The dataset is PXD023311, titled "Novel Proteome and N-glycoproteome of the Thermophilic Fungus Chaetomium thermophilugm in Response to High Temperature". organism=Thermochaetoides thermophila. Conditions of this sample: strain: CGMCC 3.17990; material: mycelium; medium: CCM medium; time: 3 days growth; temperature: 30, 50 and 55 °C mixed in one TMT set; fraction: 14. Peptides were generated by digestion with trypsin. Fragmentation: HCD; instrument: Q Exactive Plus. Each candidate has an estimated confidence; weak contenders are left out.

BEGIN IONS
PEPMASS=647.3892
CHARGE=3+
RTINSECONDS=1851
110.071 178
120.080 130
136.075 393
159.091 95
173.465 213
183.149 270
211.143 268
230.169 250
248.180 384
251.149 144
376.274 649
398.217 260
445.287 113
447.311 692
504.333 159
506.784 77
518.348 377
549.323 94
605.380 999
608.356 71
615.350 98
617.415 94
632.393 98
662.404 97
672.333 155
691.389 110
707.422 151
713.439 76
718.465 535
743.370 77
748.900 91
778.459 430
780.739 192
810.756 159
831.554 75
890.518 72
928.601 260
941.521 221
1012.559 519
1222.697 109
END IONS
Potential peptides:
1. IHFPLVAYAPIISAAK(+229.16) [99%]
PTMs: a TMT 6/10/11-plex tag on K16; Theoretical neutral mass: 1939.1498 Da; Neutral mass: 1939.146 Da
Assigned peaks:
110.07  H immonium
120.08  F immonium
136.08  Y immonium
183.15  PL-CO internal
211.14  PL internal
230.17  tag ion
251.15  b2
376.27  y1
398.22  b3
447.31  y2
506.78  b9++
518.35  y3
605.38  y4
608.36  b5
615.35  PLVAYA internal
707.42  b6
718.47  y5
778.46  b7
831.55  y6
928.60  y7
941.52  b8
1012.56  b9
1222.70  b11